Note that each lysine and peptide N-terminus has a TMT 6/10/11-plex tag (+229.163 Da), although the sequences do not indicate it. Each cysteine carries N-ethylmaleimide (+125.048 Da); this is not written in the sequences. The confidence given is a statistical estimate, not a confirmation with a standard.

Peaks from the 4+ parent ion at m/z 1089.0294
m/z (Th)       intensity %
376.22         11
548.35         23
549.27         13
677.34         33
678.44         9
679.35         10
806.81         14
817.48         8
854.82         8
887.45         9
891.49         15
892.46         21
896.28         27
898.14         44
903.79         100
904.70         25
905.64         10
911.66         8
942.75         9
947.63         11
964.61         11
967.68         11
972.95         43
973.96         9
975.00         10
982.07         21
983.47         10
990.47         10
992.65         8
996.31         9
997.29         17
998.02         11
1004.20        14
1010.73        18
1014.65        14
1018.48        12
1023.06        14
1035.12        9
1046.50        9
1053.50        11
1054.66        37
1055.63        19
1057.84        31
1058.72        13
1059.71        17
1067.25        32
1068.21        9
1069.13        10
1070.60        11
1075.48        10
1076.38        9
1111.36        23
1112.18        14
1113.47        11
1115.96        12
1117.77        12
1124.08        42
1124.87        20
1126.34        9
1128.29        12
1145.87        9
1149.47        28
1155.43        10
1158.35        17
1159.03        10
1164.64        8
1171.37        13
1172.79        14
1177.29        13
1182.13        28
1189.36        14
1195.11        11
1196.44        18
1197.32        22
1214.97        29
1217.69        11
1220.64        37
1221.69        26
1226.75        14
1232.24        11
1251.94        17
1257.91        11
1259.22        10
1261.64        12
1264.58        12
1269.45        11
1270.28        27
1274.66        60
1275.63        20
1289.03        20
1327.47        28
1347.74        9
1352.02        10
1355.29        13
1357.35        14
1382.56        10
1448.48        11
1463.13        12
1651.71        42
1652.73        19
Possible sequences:
1. QAIDDDCNQTGQM[+15.9949]TAGLLDWPQGTFASQVTLEGDK (90%)
PTMs: oxidation on M13 | Chemical formula: C180[13C]8H292N46[15N]2O66S2 | Precursor error: +6.1 ppm | Intensity explained: 15% | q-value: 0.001 | Precursor neutral mass: 4352.088 Da
Peak annotations: y17(2+) = 1054.66, y4 = 677.34, b17(2+) = 1067.25, b17-H2O(2+) = 1057.84, y3 = 548.35, y18(2+) = 1111.36, y20(2+) = 1196.44, y6 = 891.49, y1 = 376.22, y25(2+) = 1448.48, y7 = 990.47, b6 = 887.45, y4 isotope = 678.44

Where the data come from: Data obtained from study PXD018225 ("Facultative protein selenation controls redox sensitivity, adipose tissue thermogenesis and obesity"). Derived from Mus musculus. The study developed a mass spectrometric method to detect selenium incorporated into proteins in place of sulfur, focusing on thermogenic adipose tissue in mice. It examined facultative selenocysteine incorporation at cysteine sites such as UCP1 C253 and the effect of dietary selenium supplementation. The protease here was trypsin. The measurements used LTQ Orbitrap Velos as the mass spectrometer and CID for fragmentation. Fragment tolerance: 0.5 m/z.